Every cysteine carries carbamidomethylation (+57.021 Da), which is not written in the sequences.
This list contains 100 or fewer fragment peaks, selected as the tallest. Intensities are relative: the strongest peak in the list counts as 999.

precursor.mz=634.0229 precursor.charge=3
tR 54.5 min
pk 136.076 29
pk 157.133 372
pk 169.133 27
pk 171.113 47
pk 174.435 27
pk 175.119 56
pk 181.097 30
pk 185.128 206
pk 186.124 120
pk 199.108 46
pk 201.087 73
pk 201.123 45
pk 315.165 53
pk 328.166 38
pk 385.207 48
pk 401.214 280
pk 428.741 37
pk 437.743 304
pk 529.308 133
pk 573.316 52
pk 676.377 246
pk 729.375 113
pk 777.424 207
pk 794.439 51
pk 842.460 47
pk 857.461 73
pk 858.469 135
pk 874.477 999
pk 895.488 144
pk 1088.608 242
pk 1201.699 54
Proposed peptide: ALAEEGKITIPTFKPER
Match confidence: 99%
Modifications: none
Molecular formula: C86H142N22O26
Monoisotopic mass: 1899.0466 Da
Bond coverage: 10 of 16
Protein match: Titin (Ttn, A2ASS6)
Taxon: Mus musculus
Fragment matches: 157.133 (a2); 171.113 (int(PT-CO)); 175.119 (y1); 181.097 (int(PT-H2O)); 185.128 (b2); 186.124 (int(GK)); 199.108 (int(PT)); 201.087 (int(AE)); 315.165 (int(EGK)); 385.207 (b4); 401.214 (y3); 428.741 (y7-H2O²⁺); 437.743 (y7²⁺); 529.308 (y4); 676.377 (y5); 777.424 (y6); 794.439 (b8-H2O); 858.469 (y15²⁺); 874.477 (y7); 895.488 (b9-H2O); 1088.608 (y9); 1201.699 (y10)

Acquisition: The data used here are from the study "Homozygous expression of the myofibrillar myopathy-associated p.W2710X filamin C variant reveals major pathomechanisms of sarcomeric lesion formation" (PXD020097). Organism: Mus musculus. Sample conditions: material: soleus muscle fiber sarcoplasm, laser-microdissected; extract: tryptic digest. The peptides result from digestion with trypsin. Recorded on Q Exactive.